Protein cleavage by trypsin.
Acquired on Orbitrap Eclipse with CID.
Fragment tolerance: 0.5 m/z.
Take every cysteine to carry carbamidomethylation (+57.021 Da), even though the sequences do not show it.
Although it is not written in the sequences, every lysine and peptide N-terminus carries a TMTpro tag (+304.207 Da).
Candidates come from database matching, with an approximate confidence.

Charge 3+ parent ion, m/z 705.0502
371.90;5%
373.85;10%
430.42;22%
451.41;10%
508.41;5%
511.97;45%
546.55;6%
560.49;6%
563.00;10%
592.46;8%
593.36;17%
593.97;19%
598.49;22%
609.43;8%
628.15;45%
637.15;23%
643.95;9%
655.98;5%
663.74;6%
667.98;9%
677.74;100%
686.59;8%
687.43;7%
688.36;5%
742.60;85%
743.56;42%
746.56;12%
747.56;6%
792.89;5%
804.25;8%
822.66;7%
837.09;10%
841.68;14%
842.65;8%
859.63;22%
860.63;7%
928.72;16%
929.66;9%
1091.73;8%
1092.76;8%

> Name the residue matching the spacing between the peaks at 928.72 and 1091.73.
Between the peaks lies a gap of 163.01, matching tyrosine (Y), for which the residue mass is 163.06.

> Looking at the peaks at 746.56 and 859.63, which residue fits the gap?
That is a gap of 113.07, so it matches leucine or isoleucine (L/I) (residue mass 113.08).

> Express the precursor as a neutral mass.
Neutral mass: 2112.129 Da; formula: (m/z − 1.00728) × 3.

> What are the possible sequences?
CPALLYYSVPVLEER
Chance of being right: 99%
Next best: none

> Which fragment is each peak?
371.90	y6^2
373.85	b4^2
430.42	b5^2
511.97	b6^2
593.36	b7^2
628.15	y10^2
637.15	b8^2
677.74	b9-H2O^2
686.59	b9^2
742.60	y6
743.56	y6 iso1
746.56	b4
747.56	b4 iso1
841.68	y7 or b5-H2O
859.63	b5
860.63	b5 iso1
928.72	y8
929.66	y8 iso1
1091.73	y9

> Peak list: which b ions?
b4, b5, b6, b7, b8 and b9.

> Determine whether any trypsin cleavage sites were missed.
Zero missed sites.